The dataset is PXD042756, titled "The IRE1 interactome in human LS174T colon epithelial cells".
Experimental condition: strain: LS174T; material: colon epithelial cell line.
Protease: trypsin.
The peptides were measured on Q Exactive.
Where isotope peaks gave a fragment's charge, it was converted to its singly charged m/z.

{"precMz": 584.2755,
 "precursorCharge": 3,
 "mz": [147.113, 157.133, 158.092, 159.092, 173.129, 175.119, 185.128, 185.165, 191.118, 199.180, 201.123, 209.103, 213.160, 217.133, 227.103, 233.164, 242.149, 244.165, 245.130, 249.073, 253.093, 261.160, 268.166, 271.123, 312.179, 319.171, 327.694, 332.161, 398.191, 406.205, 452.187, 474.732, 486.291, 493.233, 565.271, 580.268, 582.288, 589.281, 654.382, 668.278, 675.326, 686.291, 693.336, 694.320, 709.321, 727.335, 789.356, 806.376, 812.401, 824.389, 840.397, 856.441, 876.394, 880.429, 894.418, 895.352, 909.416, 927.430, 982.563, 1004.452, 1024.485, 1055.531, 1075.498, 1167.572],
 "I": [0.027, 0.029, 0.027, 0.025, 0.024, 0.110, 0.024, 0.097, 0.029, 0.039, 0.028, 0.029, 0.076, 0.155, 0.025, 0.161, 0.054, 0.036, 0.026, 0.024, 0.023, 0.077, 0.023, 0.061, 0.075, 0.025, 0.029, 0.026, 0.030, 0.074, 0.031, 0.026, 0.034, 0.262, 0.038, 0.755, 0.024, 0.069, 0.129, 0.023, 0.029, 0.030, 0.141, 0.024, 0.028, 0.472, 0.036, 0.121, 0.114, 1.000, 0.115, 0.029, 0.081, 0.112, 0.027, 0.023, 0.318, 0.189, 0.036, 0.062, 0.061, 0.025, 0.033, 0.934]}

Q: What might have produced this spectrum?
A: LQAHDQFSPFSSSSGR (confidence 99%)

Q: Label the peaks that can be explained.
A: y1-NH3 = 158.09; y1 = 175.12; int. AH = 209.10; int. PF-CO = 217.13; b2 = 242.15; int. PF = 245.13; int. HD = 253.09; y3 = 319.17; int. FSP = 332.16; y4 = 406.21; int. QAHD = 452.19; y5 = 493.23; b5 = 565.27; y6 = 580.27; b6-H2O = 675.33; b6 = 693.34; y7-H2O = 709.32; y7 = 727.34; y8-H2O = 806.38; a7 = 812.40; y8 = 824.39; b7 = 840.40; b8-H2O = 909.42; b8 = 927.43; b9 = 1024.49

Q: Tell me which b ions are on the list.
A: b2, b5, b6, b7, b8 and b9.

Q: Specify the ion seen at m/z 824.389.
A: The peak at m/z 824.389 is assigned to y8, which represents the last 8 residues (PFSSSSGR), charge 1+.

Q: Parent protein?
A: Methylcrotonoyl-CoA carboxylase subunit alpha, mitochondrial (MCCC1, Q96RQ3), residues 528 to 543.

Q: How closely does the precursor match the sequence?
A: The m/z calculates to 584.2763, so the error is -1.4 ppm.